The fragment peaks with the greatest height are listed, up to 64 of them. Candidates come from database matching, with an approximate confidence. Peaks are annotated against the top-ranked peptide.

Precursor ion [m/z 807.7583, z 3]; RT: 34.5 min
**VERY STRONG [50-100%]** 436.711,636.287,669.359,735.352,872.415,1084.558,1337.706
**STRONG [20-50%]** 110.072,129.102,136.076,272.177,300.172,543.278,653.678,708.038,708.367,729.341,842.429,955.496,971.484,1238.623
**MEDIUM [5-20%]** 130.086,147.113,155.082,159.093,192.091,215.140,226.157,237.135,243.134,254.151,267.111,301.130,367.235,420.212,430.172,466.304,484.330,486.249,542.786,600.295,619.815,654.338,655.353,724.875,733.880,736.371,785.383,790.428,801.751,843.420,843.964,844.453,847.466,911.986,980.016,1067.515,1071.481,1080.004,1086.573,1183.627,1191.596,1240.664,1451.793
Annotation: no ion series assigned
Ranked matches: unidentified

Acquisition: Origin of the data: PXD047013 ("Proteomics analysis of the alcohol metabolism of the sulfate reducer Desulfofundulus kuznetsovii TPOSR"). In terms of species, the sample is from Desulfofundulus sp. TPOSR. Conditions of this sample: strain: TPOSR (DSM 110707); genome: GCF_011393055.1; material: cells; treatment: lactate (20 mM) as electron donor; time: mid-exponential phase. Digestion was done with trypsin. Mass spectrometer: Orbitrap Exploris 480. Fragmentation method: HCD.